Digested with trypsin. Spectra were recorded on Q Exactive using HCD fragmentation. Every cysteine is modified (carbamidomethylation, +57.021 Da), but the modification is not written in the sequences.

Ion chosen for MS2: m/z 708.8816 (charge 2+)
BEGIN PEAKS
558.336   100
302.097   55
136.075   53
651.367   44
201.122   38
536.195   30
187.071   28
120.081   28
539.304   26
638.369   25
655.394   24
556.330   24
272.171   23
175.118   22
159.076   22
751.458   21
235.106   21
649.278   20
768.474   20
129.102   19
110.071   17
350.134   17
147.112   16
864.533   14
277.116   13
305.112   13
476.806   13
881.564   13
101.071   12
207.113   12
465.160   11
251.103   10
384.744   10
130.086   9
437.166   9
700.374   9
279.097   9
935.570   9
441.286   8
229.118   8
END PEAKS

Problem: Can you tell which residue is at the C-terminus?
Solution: Arginine, i.e. R.

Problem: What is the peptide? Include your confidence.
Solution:
#1 DADYALLVGARPR (99%)

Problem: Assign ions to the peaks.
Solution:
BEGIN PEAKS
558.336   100 y10++
302.097   55 b3
136.075   53 immonium Y
651.367   44 y12++
201.122   38 unassigned
536.195   30 b5
187.071   28 b2
120.081   28 unassigned
539.304   26 y5-NH3
638.369   25 y6-NH3
655.394   24 y6
556.330   24 y5
272.171   23 y2
175.118   22 y1
159.076   22 a2
751.458   21 y7-NH3
235.106   21 int(YA)
649.278   20 b6
768.474   20 y7
129.102   19 unassigned
110.071   17 unassigned
350.134   17 int(ADY)
147.112   16 unassigned
864.533   14 y8-NH3
277.116   13 unassigned
305.112   13 unassigned
476.806   13 y9++
881.564   13 y8
101.071   12 unassigned
207.113   12 int(YA-CO)
465.160   11 b4
251.103   10 int(DY-CO)
384.744   10 y7++
130.086   9 unassigned
437.166   9 a4
700.374   9 parent-NH3++
279.097   9 int(DY)
935.570   9 y9-NH3
441.286   8 y8++
229.118   8 unassigned
END PEAKS